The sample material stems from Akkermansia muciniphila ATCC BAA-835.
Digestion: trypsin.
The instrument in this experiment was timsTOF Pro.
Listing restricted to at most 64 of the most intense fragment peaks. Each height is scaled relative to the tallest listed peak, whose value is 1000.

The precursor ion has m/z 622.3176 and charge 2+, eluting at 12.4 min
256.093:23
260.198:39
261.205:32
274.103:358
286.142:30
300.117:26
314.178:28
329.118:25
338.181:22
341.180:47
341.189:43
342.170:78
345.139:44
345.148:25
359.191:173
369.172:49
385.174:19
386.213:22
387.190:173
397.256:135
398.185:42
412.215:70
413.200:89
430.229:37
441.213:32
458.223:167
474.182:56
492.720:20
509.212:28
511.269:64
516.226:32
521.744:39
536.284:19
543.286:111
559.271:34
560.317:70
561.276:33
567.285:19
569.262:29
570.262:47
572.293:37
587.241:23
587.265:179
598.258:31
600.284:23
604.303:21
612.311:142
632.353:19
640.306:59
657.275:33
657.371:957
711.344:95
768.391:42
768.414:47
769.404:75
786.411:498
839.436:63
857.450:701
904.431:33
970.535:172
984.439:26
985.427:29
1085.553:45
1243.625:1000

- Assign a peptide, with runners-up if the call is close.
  {"TGDLAEPYHLK": "high, 99%"}

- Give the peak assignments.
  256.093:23 [b3-H2O]
260.198:39 [y2]
261.205:32 [none]
274.103:358 [b3]
286.142:30 [none]
300.117:26 [none]
314.178:28 [none]
329.118:25 [none]
338.181:22 [none]
341.180:47 [none]
341.189:43 [none]
342.170:78 [none]
345.139:44 [none]
345.148:25 [none]
359.191:173 [a4]
369.172:49 [b4-H2O]
385.174:19 [none]
386.213:22 [none]
387.190:173 [b4]
397.256:135 [y3]
398.185:42 [none]
412.215:70 [none]
413.200:89 [none]
430.229:37 [a5]
441.213:32 [none]
458.223:167 [b5]
474.182:56 [none]
492.720:20 [b9^2]
509.212:28 [none]
511.269:64 [int. PYHL]
516.226:32 [none]
521.744:39 [none]
536.284:19 [none]
543.286:111 [y9^2]
559.271:34 [a6]
560.317:70 [y4]
561.276:33 [none]
567.285:19 [none]
569.262:29 [b6-H2O]
570.262:47 [none]
572.293:37 [none]
587.241:23 [none]
587.265:179 [b6]
598.258:31 [none]
600.284:23 [none]
604.303:21 [none]
612.311:142 [none]
632.353:19 [none]
640.306:59 [none]
657.275:33 [none]
657.371:957 [y5]
711.344:95 [none]
768.391:42 [none]
768.414:47 [none]
769.404:75 [none]
786.411:498 [y6]
839.436:63 [y7-H2O]
857.450:701 [y7]
904.431:33 [none]
970.535:172 [y8]
984.439:26 [b9]
985.427:29 [none]
1085.553:45 [y9]
1243.625:1000 [precursor]